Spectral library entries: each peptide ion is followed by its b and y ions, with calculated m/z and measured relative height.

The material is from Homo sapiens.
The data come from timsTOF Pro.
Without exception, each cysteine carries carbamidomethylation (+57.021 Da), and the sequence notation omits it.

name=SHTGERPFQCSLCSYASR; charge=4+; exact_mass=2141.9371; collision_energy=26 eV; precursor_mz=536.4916
      m/z       int       ion
-----------------------------
 1103.461        30       y9+
  912.432        26       b8+
  856.398        36       y7+
  743.314        81       y6+
  700.822        43     b12++
  668.311         6       b6+
  644.280        63     b11++
  616.263        35     y10++
  600.764        45     b10++
  583.283        75       y5+
  520.749        66      b9++
  512.210        38       b5+
  496.251       100       y4+
  456.720        42      b8++
  333.188        69       y3+
  326.146        27       b3+
  262.151        18       y2+
END

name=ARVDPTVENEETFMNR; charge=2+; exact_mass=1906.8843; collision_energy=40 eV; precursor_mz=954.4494
      m/z       int       ion
-----------------------------
 1466.658        35      y12+
 1040.447        46       y8+
  868.452        65       b8+
  668.318        39       y5+
  640.341        63       b6+
  567.271        38       y4+
  442.241       100       b4+
END

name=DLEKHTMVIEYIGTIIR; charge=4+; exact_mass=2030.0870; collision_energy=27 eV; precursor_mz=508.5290
      m/z       int       ion
-----------------------------
  954.471        39       b8+
  855.403        77       b7+
  837.474        10     y14++
  835.504        46       y7+
  765.387        28     b13++
  724.362        66       b6+
  680.334        48     b11++
  672.440        42       y6+
  598.803        45     b10++
  559.356        57       y5+
  502.335        19       y4+
  477.739        72      b8++
  428.205       100      b7++
  401.287        41       y3+
  362.685        68      b6++
END

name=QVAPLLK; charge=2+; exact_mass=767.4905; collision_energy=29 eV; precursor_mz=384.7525
      m/z       int       ion
-----------------------------
  622.392        47       b6+
  541.371       100       y5+
  509.308        44       b5+
  470.334        58       y4+
  373.281        53       y3+
  260.197        88       y2+
END

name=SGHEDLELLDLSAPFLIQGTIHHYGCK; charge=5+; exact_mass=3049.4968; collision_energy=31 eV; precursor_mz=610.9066
      m/z       int       ion
-----------------------------
 1109.511        28      b10+
 1072.499        73       y9+
 1029.017        60     y18++
  994.484        26       b9+
  914.962        49     y16++
  914.430        12       y7+
  881.400        39       b8+
  871.446        38     y15++
  835.927        32     y14++
  801.346        51       y6+
  768.316        55       b7+
  713.867        38     y12++
  664.287        24       y5+
  657.325        52     y11++
  655.317        34     b12++
  639.273        53       b6+
  600.783        62     y10++
  536.753         7      y9++
  527.228        56       y4+
  526.189        45       b5+
  497.746        58      b9++
  411.162        38       b4+
  401.177       100      y6++
  384.662        54      b7++
  364.165        37       y3+
  307.143        61       y2+
  282.120        48       b3+
END

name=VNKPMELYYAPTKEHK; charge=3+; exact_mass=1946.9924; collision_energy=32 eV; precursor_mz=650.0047
      m/z       int       ion
-----------------------------
  973.510        75       y8+
  924.969        39     y15++
  867.948        48     y14++
  810.447        92       y7+
  803.900        88     y13++
  739.410        72       y6+
  642.357        55       y5+
  487.259        58      y8++
  406.720        88      b7++
  370.208       100      y6++
END

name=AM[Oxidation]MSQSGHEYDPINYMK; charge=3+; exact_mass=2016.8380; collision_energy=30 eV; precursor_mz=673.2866
      m/z       int       ion
-----------------------------
  900.390        34     y15++
  765.396        24       y6+
  565.211        20       b5+
  555.260        27       y4+
  488.187       100      b9++
  278.153        35       y2+
END